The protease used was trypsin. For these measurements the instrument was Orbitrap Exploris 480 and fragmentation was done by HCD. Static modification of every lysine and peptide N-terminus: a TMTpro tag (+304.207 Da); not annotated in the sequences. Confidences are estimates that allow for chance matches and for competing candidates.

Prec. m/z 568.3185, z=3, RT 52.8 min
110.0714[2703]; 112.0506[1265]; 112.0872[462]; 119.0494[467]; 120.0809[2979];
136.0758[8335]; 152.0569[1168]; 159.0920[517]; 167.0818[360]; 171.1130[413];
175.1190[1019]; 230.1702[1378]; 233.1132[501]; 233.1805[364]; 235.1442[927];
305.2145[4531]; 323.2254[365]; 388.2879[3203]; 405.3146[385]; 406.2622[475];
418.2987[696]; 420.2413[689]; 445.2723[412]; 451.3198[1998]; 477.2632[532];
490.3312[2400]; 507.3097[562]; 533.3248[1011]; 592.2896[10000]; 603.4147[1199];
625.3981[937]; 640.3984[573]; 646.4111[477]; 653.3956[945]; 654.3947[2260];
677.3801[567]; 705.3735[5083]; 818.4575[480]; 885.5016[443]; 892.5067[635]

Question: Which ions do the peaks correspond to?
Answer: y(2)+ (233.1132), y(5)+ (885.5016), b(1)+ (420.2413), b(2)+ (477.2632), b(3)+ (592.2896), b(4)+ (705.3735), b(5)+ (818.4575), b(7)++ (654.3947), a(4)+ (677.3801), int LG (171.1130), int GK (490.3312), int LGK (603.4147), int GKY (653.3956), imm Y (136.0758), intact tag (305.2145)

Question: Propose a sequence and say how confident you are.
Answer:
- DGDILGKYVD (confidence 0.99)

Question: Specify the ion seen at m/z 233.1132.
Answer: The ion at m/z 233.1132 is y(2)+, corresponding to the last 2 residues (VD), charge 1+.

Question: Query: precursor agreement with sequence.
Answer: Calculated m/z 568.3218 implies an error of -5.7 ppm.

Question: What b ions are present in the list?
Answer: b1, b2, b3, b4, b5 and b7.

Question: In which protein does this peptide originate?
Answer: 10 kDa heat shock protein, mitochondrial (HSPE1, P61604), residues 93 to 102.